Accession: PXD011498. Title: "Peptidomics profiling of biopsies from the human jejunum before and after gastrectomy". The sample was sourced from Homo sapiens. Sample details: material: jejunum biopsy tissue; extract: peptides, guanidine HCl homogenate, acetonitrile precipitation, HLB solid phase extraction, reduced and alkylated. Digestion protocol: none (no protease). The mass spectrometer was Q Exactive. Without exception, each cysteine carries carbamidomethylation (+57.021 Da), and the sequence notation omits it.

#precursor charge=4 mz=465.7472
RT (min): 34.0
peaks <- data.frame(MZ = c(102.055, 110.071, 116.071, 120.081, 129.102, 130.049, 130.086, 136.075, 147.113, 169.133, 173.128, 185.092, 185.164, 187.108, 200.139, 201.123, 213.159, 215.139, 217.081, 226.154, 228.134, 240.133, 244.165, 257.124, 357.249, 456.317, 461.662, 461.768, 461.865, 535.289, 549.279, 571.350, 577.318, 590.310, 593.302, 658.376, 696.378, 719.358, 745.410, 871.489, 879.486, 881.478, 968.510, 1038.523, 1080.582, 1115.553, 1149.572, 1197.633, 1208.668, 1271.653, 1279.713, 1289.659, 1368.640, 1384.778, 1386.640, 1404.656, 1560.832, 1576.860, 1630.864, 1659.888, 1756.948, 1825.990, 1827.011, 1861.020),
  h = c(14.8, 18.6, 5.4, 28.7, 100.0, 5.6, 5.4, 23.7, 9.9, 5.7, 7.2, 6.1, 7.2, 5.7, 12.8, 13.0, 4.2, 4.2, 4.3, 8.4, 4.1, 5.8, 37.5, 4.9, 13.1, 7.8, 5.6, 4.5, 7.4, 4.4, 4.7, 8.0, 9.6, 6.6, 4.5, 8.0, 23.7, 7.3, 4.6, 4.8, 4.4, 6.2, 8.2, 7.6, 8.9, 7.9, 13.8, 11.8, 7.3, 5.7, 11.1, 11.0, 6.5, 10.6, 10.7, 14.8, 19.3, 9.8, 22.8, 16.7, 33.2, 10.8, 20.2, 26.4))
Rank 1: ETRDGKLVSESSDVLPK
Match confidence: 90%
PTMs: none
Formula: C78H134N22O30
Precursor mass error: -2.1 ppm
Bonds covered: 7 of 16
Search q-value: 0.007
From protein: Keratin, type II cytoskeletal 8 (KRT8, P05787)
Residues: 467-483
Taxon: Homo sapiens
Peaks accounted for: a1 102.06; y1-H2O 129.10; y1-NH3 130.09; y1 147.11; y2-H2O 226.15; y2 244.17; y3 357.25; y4 456.32; b10-H2O++ 549.28; y5 571.35; y6 658.38; y7 745.41; b8-H2O 881.48; b9-H2O 968.51; b13-H2O 1386.64; b13 1404.66